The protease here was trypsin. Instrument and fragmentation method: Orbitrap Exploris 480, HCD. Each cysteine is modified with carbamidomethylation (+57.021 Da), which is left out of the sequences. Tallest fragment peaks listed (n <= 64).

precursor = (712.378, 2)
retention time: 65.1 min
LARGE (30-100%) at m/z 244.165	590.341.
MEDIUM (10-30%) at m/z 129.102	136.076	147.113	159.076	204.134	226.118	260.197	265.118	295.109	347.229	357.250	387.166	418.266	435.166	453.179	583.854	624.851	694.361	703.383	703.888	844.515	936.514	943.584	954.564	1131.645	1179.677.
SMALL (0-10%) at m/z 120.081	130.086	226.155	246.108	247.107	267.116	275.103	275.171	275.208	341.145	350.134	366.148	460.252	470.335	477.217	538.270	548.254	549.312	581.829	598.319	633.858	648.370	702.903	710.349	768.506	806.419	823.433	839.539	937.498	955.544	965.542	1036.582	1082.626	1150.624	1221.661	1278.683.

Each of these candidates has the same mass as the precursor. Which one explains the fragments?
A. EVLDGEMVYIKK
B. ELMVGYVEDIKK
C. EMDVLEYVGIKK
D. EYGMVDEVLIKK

D fits best.

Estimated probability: 0.99
Fragment assignments: y1-H2O 129.102, y1 147.113, a2 265.118, y7 844.515, y10 1131.645, y8 943.584, immonium Y 136.076, y2 275.208, b2-H2O 275.103, y1-NH3 130.086, b3 350.134
Probable co-eluting peptide: TGSPQDANAILIPK (2+), giving b2 159.076, y2 244.165, b3 246.108, y3 357.250, y4 470.335, y8 839.539, y9 954.564, y10 1082.626, y11 1179.677